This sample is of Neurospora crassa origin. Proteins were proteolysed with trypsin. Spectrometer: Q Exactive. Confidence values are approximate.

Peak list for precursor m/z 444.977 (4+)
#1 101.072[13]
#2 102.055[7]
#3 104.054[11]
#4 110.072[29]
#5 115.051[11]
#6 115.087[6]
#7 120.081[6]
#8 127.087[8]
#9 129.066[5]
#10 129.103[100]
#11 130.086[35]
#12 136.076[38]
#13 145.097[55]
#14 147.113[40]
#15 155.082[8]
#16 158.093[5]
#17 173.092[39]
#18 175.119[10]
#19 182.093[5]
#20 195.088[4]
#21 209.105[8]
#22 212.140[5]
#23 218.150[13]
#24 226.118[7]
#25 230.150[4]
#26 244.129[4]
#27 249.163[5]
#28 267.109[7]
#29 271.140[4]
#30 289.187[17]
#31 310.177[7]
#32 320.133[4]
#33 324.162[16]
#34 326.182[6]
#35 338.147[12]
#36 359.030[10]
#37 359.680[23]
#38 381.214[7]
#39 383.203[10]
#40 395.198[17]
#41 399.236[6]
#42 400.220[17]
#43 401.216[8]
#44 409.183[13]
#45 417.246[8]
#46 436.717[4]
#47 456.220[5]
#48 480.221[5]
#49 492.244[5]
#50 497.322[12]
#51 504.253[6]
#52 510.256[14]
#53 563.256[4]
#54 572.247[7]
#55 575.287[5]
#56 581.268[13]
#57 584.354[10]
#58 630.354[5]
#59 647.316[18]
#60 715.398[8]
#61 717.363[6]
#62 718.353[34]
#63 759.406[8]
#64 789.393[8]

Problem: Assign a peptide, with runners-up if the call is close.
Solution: GGTKGPNYDKENVQAAK
Estimated confidence: 99%
Alternatives: n/a

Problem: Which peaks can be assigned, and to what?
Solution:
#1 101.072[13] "Q immonium"
#2 102.055[7] "E immonium"
#3 104.054[11] "?"
#4 110.072[29] "?"
#5 115.051[11] "b2"
#6 115.087[6] "?"
#7 120.081[6] "?"
#8 127.087[8] "?"
#9 129.066[5] "?"
#10 129.103[100] "y1-H2O"
#11 130.086[35] "y1-NH3"
#12 136.076[38] "Y immonium"
#13 145.097[55] "y3(2+)"
#14 147.113[40] "y1"
#15 155.082[8] "?"
#16 158.093[5] "?"
#17 173.092[39] "?"
#18 175.119[10] "?"
#19 182.093[5] "?"
#20 195.088[4] "?"
#21 209.105[8] "?"
#22 212.140[5] "?"
#23 218.150[13] "y2"
#24 226.118[7] "?"
#25 230.150[4] "?"
#26 244.129[4] "?"
#27 249.163[5] "?"
#28 267.109[7] "?"
#29 271.140[4] "internal QAA"
#30 289.187[17] "y3"
#31 310.177[7] "?"
#32 320.133[4] "?"
#33 324.162[16] "?"
#34 326.182[6] "b4-H2O"
#35 338.147[12] "?"
#36 359.030[10] "?"
#37 359.680[23] "?"
#38 381.214[7] "?"
#39 383.203[10] "b5-H2O"
#40 395.198[17] "?"
#41 399.236[6] "y4-H2O"
#42 400.220[17] "y4-NH3"
#43 401.216[8] "b5"
#44 409.183[13] "?"
#45 417.246[8] "y4"
#46 436.717[4] "?"
#47 456.220[5] "?"
#48 480.221[5] "?"
#49 492.244[5] "?"
#50 497.322[12] "?"
#51 504.253[6] "?"
#52 510.256[14] "?"
#53 563.256[4] "?"
#54 572.247[7] "?"
#55 575.287[5] "?"
#56 581.268[13] "?"
#57 584.354[10] "?"
#58 630.354[5] "y6"
#59 647.316[18] "?"
#60 715.398[8] "?"
#61 717.363[6] "y13(2+)"
#62 718.353[34] "?"
#63 759.406[8] "y7"
#64 789.393[8] "?"

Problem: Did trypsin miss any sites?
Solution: 2; cleavage was missed after K4 and K10.